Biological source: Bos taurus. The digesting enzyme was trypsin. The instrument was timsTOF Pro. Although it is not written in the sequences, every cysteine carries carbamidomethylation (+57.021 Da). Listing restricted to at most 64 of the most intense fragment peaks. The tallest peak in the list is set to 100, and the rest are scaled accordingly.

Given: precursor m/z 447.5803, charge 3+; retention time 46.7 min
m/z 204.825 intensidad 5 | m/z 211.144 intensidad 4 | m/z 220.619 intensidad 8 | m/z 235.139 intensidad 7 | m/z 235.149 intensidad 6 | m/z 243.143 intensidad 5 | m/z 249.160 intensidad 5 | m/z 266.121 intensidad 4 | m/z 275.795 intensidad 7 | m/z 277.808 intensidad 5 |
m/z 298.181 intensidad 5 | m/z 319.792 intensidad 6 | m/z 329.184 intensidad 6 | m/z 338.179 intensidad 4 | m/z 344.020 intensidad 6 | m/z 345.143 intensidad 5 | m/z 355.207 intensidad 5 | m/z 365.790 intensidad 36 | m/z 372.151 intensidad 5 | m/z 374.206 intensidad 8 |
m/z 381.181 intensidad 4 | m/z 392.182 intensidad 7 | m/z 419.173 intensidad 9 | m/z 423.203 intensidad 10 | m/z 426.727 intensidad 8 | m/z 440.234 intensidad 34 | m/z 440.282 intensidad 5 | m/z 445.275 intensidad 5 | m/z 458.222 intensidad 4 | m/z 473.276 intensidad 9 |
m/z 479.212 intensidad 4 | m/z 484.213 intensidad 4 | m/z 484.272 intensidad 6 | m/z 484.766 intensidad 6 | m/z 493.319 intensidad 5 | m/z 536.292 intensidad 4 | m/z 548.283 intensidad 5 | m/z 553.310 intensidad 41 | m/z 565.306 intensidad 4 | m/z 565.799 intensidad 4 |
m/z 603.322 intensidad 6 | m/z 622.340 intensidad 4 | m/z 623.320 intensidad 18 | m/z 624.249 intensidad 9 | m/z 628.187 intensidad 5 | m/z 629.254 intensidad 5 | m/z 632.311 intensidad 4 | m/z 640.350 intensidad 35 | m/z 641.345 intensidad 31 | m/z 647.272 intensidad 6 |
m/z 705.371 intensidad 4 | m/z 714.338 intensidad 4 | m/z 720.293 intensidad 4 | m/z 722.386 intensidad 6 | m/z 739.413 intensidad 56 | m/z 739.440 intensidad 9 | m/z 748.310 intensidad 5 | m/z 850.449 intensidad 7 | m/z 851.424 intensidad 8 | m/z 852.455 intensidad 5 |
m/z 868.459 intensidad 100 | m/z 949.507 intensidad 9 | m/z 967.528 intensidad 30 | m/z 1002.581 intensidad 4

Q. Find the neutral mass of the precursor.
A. 1339.719 Da, calculated as (m/z − 1.00728) × 3.

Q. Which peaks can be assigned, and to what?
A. y3 +HQR 440.234, y3++ 220.619, y5 +SI 640.350, y6 +V 739.413, y7 +E 868.459, y8 +V 967.528, y8++ 484.272, y9++ +Y 565.799, y10++ +I 622.340, b2 +PI 211.144, b3 +Y 374.206, b4 +V 473.276, y3-NH3 423.203, y4-NH3 536.292, y5-NH3 623.320, y6-NH3 722.386, y7-H2O 850.449, a4 445.275, int(HQ) 266.121, int(SIH) 338.179, int(YVE) 392.182

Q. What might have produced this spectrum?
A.
- PIYVEVSIHQR - firm, 99%

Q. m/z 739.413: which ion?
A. m/z 739.413, ion y6, the last 6 residues (VSIHQR), charge 1+.

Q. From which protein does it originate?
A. Zona pellucida sperm-binding protein 4 (ZP4, Q9BH11), residues 345 to 355.

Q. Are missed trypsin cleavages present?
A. None present.

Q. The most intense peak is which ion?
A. What appears at m/z 868.459 is y7, namely the last 7 residues (EVSIHQR), charge 1+.